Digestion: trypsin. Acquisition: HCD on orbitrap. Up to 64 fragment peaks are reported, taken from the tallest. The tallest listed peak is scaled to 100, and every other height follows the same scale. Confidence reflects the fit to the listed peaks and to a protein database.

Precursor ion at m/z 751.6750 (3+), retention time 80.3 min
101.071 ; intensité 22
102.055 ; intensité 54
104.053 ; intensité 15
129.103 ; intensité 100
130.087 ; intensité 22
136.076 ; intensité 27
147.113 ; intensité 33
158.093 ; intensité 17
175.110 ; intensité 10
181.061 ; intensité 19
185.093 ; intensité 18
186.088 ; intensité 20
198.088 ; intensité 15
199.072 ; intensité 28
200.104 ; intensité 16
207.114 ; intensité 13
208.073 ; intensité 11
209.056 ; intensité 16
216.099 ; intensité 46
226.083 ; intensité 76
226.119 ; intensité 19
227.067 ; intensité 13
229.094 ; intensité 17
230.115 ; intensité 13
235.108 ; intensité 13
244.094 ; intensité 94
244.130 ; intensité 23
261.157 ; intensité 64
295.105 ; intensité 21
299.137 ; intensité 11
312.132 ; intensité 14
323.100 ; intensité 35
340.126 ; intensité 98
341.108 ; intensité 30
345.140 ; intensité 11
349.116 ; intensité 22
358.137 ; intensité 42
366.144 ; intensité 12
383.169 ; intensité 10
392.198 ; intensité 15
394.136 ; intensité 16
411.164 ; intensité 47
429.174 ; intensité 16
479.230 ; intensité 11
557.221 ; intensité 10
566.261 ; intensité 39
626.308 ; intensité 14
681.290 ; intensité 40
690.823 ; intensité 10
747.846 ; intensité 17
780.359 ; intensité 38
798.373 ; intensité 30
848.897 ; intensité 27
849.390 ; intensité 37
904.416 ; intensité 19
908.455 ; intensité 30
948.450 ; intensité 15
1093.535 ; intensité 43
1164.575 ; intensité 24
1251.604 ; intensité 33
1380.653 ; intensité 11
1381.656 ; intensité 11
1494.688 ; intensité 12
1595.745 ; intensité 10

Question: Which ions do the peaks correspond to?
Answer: 129.103 = y1-H2O, 340.126 = b3-H2O, 244.094 = b2, 226.083 = b2-H2O, 261.157 = y2, 102.055 = a1, 411.164 = b4-H2O, 216.099 = a2, 1093.535 = y10, 358.137 = b3, 681.290 = y6, 566.261 = y5, 780.359 = y7, 147.113 = y1, 1251.604 = y12, 341.108 = b3-NH3, 798.373 = y15(2+), 908.455 = y8, 848.897 = y16(2+), 1164.575 = y11, 244.130 = y2-NH3, 101.071 = immonium Q, 130.087 = y1-NH3, 186.088 = internal NA, 904.416 = y17-NH3(2+), 747.846 = y14(2+), 158.093 = internal NA-CO, 229.094 = internal NN, 200.104 = internal AQ, 429.174 = b4, 392.198 = y3, 948.450 = y18(2+), 104.053 = immonium M, 626.308 = y12(2+), 227.067 = b2-NH3, 230.115 = internal QT, 1494.688 = y14, 1381.656 = y13+i, 345.140 = internal TNE, 479.230 = y4, 1380.653 = y13, 1595.745 = y15, 690.823 = y13(2+)

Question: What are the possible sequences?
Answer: ENNAQTTNESAGQKVDSSMNK (very strong, 99%)

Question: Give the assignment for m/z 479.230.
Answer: The peak at m/z 479.230 comes from y4, that is, the last 4 residues (SMNK), charge 1+.

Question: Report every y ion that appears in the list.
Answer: y1, y2, y3, y4, y5, y6, y7, y8, y10, y11, y12, y13, y14, y15, y16 and y18.